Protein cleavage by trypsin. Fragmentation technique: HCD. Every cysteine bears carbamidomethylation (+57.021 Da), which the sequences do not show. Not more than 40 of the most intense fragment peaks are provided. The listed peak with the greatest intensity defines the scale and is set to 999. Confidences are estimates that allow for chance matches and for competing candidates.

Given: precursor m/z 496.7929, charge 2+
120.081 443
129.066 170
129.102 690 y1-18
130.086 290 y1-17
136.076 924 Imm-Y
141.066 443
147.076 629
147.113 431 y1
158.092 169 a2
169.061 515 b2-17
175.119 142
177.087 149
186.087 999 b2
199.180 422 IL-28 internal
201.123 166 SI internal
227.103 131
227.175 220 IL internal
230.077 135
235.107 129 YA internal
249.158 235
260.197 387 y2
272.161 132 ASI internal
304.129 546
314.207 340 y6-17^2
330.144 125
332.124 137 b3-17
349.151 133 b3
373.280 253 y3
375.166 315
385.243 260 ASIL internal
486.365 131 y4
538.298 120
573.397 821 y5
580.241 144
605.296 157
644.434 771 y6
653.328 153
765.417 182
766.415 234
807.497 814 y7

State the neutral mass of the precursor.
The expression (m/z − 1.00728) × 2 evaluates to 991.571 Da.

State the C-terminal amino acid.
Lysine, written K.

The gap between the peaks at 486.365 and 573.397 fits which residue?
Delta = 87.032; match: serine (S) (residue mass 87.032).

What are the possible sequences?
ANYASILIK 99%

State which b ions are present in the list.
b2 and b3.